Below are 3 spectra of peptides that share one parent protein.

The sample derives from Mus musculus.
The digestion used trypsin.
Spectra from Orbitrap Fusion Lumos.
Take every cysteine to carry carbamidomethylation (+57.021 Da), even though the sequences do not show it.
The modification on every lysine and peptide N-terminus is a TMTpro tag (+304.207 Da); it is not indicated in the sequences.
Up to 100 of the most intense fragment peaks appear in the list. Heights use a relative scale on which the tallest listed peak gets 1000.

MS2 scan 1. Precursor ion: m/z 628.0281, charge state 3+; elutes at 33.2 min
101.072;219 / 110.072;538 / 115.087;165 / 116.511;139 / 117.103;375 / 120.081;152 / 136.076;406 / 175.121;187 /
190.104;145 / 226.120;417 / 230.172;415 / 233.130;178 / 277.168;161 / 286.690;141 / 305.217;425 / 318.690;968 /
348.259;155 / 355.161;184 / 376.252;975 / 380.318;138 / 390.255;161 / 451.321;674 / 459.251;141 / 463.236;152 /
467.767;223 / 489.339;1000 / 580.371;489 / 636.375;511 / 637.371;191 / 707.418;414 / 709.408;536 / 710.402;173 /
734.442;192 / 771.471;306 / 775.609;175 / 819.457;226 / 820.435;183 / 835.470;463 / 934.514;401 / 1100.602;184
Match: AIM(ox)AQLPQEEK
Estimated confidence: 99%
Assignments: {"imm Q": 101.072, "PQ internal": 226.120, "tag ion": 305.217, "a1": 348.259, "PQE internal": 355.161, "b1": 376.252, "y1": 451.321, "y5-17(2+)": 459.251, "y5(2+)": 467.767, "b2": 489.339, "y2": 580.371, "b3": 636.375, "b4": 707.418, "y3": 709.408, "b5-64": 771.471, "y4-18": 819.457, "y4-17": 820.435, "b5": 835.470, "y5": 934.514}

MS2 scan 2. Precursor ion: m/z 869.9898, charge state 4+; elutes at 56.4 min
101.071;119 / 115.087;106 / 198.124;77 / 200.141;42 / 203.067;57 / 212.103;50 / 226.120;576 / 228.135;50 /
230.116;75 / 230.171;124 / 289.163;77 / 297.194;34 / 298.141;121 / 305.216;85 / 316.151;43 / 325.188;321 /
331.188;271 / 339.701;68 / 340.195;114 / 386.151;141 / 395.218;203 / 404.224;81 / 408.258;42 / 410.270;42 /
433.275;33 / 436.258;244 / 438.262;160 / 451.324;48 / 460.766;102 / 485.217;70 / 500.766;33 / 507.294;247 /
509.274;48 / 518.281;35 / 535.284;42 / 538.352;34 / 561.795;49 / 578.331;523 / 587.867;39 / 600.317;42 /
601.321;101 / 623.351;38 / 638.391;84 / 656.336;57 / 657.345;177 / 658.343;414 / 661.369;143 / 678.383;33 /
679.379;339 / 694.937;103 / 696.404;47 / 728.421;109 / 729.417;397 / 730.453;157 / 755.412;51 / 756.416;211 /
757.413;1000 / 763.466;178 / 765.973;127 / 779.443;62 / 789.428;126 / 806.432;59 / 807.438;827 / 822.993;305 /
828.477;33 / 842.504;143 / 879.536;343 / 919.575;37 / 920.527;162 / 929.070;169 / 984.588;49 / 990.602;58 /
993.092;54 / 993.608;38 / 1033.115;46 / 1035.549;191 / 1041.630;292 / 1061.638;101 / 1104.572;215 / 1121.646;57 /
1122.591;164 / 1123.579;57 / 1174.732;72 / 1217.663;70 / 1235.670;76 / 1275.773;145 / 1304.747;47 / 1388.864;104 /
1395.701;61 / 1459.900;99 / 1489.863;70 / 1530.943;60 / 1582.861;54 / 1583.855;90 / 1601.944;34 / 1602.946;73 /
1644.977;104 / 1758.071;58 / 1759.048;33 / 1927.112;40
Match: MAATQIDSLCPQVINAALTLAARPQSK
Estimated confidence: 99%
Assignments: {"imm Q": 101.071, "PQ-28 internal": 198.124, "QV-28 internal": 200.141, "DS internal": 203.067, "TQ-18 internal": 212.103, "PQ internal": 226.120, "QV internal": 228.135, "TQ internal": 230.116, "IDS-18 internal": 298.141, "tag ion": 305.216, "IDS internal": 316.151, "PQV internal": 325.188, "CPQ internal": 386.151, "a1": 408.258, "b1": 436.258, "y1": 451.324, "CPQV internal": 485.217, "b2": 507.294, "y2": 538.352, "b3": 578.331, "y8(2+)": 587.867, "PQVINA internal": 623.351, "y9(2+)": 638.391, "b4-18": 661.369, "b4": 679.379, "y10(2+)": 694.937, "y11(2+)": 730.453, "y4": 763.466, "y12(2+)": 765.973, "a5": 779.443, "b5-18": 789.428, "b5": 807.438, "y13(2+)": 822.993, "y14(2+)": 879.536, "y5": 919.575, "b6": 920.527, "y15(2+)": 929.070, "y16-17(2+)": 984.588, "y6": 990.602, "y16(2+)": 993.092, "y17-17(2+)": 1033.115, "b7": 1035.549, "y17(2+)": 1041.630, "y7": 1061.638, "b8-18": 1104.572, "y18(2+)": 1121.646, "b8": 1122.591, "y8": 1174.732, "b9-18": 1217.663, "b9": 1235.670, "y9": 1275.773, "y10": 1388.864, "b10": 1395.701, "y11": 1459.900, "y12": 1530.943, "y13": 1644.977, "y14": 1758.071}

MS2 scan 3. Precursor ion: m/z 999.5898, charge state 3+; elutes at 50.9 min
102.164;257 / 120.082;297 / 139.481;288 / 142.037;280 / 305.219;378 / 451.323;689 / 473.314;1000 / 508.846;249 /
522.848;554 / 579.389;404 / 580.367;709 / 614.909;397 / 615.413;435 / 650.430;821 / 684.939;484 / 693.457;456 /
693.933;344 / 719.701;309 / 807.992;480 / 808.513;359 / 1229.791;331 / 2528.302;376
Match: KAHVLAASVEQATQNFLEK
Estimated confidence: 99%
Assignments: {"imm F": 120.082, "tag ion": 305.219, "y1": 451.323, "b3(2+)": 473.314, "b4(2+)": 522.848, "b5(2+)": 579.389, "y2": 580.367, "b6(2+)": 614.909, "b6(2+) iso1": 615.413, "b7(2+)": 650.430, "b8-18(2+)": 684.939, "y3": 693.457, "b10(2+)": 807.992}

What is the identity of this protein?
Catenin alpha-2 (Ctnna2, Q61301).

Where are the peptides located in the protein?
KAHVLAASVEQATQNFLEK (56-74), MAATQIDSLCPQVINAALTLAARPQSK (450-476), AIMAQLPQEEK (670-680).

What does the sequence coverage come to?
57 of 953 residues; coverage 6%.